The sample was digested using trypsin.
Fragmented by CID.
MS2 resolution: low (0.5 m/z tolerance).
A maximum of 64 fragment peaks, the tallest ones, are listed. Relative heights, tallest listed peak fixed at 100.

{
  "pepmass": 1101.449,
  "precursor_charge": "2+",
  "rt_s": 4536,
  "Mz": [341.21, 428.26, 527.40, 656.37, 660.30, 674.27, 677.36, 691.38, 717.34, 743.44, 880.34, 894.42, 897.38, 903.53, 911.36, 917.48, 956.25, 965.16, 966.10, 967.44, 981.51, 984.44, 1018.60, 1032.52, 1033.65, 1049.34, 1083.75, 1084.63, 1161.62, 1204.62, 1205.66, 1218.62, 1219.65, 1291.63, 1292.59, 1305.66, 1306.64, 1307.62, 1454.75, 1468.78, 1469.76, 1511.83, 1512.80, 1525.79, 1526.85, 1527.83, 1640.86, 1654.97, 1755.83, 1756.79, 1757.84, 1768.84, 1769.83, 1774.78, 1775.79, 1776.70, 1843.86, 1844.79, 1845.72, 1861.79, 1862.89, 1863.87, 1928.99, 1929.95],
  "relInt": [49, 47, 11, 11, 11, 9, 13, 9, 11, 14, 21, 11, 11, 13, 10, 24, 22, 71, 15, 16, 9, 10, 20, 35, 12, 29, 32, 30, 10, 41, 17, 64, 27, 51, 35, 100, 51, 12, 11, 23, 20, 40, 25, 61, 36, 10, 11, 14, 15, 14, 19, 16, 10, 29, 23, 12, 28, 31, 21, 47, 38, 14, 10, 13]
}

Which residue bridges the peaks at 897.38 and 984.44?
The separation is 87.06, consistent with serine (S) at residue mass 87.03.

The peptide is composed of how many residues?
19 residues in total.

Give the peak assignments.
341.21 -> y3+ | 428.26 -> y4+ | 527.40 -> y5+ | 656.37 -> y6+ | 743.44 -> y7+ | 917.48 -> y8+ | 1032.52 -> y9+ | 1161.62 -> y10+ | 1218.62 -> y11+ | 1305.66 -> y12+ | 1468.78 -> y13+ | 1525.79 -> y14+ | 1768.84 -> y16+ | 1928.99 -> y17+ | 965.16 -> y17++ | 677.36 -> b5+ | 897.38 -> b7+ | 984.44 -> b8+ | 1774.78 -> b15+ | 1861.79 -> b16+ | 660.30 -> b5-NH3+ | 717.34 -> b6-NH3+ | 880.34 -> b7-NH3+ | 967.44 -> b8-NH3+ | 1033.65 -> y9+ iso1 | 1219.65 -> y11+ iso1 | 1306.64 -> y12+ iso1 | 1469.76 -> y13+ iso1 | 1526.85 -> y14+ iso1 | 1769.83 -> y16+ iso1 | 1775.79 -> b15+ iso1 | 1862.89 -> b16+ iso1 | 1929.95 -> y17+ iso1

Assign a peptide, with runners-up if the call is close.
C[+57.0215]IC[+57.0215]NEGYSGEDC[+71.0371]SEVSPPK
P(correct): 0.90

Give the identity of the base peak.
Ion: y12+. m/z: 1305.66. Corresponds to the last 12 residues (SGEDCSEVSPPK), charge 1+.

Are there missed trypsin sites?
None.

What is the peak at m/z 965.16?
The peak at m/z 965.16 is y17++: the last 17 residues (CNEGYSGEDCSEVSPPK), charge 2+.

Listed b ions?
b5, b7, b8, b15 and b16.